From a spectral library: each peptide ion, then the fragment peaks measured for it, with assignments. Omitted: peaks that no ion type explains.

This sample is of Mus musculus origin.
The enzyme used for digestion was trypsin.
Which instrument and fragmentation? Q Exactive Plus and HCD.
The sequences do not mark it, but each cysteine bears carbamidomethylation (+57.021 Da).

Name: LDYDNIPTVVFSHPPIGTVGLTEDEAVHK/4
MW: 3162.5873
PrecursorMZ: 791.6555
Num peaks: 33
229.12 56 b2
266.16 38 y2-H2O
280.16 35 int(PTV-H2O)
284.17 71 y2
298.18 41 int(PTV)
343.16 18 int(DNI)
393.14 70 int(YDN)
394.13 18 int(DYD)
397.24 20 int(PTVV)
454.28 21 y4
464.72 18 y8++
506.22 21 int(YDNI)
508.16 22 int(DYDN)
583.32 28 y5
604.22 41 b5-NH3
621.25 54 b5
698.35 46 y6
706.34 22 a6
717.31 21 b6-NH3
734.34 53 b6
810.76 19 y23+++
827.39 56 y7
831.94 100 y16++
928.44 100 y8
1017.53 29 y19++
1041.52 27 y9
1067.05 32 y20++
1098.54 86 y10
1116.59 31 y21++
1167.10 18 y22++
1197.60 34 y11
1215.64 84 y23++
1662.87 50 y16
Posterior probability: 0.99